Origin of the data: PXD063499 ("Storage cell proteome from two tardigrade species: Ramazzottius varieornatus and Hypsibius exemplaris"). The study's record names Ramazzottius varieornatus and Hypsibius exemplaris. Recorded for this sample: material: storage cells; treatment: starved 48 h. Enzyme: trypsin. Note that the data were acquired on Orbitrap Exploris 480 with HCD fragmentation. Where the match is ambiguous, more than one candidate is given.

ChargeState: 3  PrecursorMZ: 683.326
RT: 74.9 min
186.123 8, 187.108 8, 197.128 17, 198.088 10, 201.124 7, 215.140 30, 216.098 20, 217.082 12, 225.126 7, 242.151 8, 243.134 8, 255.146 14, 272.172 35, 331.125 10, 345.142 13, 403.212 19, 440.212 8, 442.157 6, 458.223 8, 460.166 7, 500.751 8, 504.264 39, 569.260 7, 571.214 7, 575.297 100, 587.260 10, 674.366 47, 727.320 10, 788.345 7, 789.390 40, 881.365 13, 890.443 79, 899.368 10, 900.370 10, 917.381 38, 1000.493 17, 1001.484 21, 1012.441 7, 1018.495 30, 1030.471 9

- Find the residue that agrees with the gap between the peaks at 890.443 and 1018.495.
  Difference 128.052, in line with glutamine (Q) (residue mass 128.059).

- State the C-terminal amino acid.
  R, arginine.

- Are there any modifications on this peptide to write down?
  No, there is none to report.

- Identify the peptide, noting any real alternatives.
  ELSQEGTGDIQTDVATMPR (99%)

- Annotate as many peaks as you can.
  internal-SQ-H2O	198.088
internal-LS	201.124
a2	215.140
internal-SQ	216.098
internal-TD	217.082
b2-H2O	225.126
internal-IQ	242.151
b2	243.134
y2-NH3	255.146
y2	272.172
internal-GTGD	331.125
internal-SQE	345.142
y3	403.212
b4-H2O	440.212
b4	458.223
y9-H2O^2	500.751
y4	504.264
b5-H2O	569.260
y5	575.297
b5	587.260
y6	674.366
b7-H2O	727.320
y7	789.390
y8	890.443
b9-H2O	899.368
b9-NH3	900.370
b9	917.381
y9-H2O	1000.493
y9-NH3	1001.484
y9	1018.495
b10	1030.471